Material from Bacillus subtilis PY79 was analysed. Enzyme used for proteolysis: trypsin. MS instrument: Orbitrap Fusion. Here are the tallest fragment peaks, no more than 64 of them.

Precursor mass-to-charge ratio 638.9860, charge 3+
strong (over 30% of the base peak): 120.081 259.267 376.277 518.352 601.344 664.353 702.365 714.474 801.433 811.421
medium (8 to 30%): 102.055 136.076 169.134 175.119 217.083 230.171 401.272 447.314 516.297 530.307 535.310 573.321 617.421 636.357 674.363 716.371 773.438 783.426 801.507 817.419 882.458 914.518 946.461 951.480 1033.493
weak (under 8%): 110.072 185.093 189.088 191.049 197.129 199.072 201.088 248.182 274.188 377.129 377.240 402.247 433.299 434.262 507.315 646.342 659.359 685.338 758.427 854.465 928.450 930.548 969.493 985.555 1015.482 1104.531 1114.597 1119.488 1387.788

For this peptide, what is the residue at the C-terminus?
Arginine, written R.

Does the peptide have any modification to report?
Yes. Present: a TMT 6/10/11-plex tag on the N-terminus.

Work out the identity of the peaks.
m/z 102.055: imm(E)
m/z 120.081: imm(F)
m/z 175.119: y1
m/z 230.171: cleaved tag
m/z 274.188: y2
m/z 377.240: b1
m/z 402.247: y3
m/z 434.262: b2
m/z 507.315: a3
m/z 530.307: y4
m/z 535.310: b3
m/z 601.344: y5
m/z 636.357: a4
m/z 646.342: b4-H2O
m/z 664.353: b4
m/z 716.371: y6
m/z 783.426: a5
m/z 811.421: b5
m/z 817.419: y7
m/z 854.465: a6
m/z 882.458: b6
m/z 928.450: y8-H2O
m/z 946.461: y8
m/z 951.480: b7-H2O
m/z 969.493: b7
m/z 1015.482: y9-H2O
m/z 1033.493: y9
m/z 1104.531: y10

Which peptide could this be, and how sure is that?
1. [+229.1629]-FGTEFASETDAQQVR 0.99

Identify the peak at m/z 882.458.
That peak, m/z 882.458, is b6: the first 6 residues (FGTEFA), charge 1+.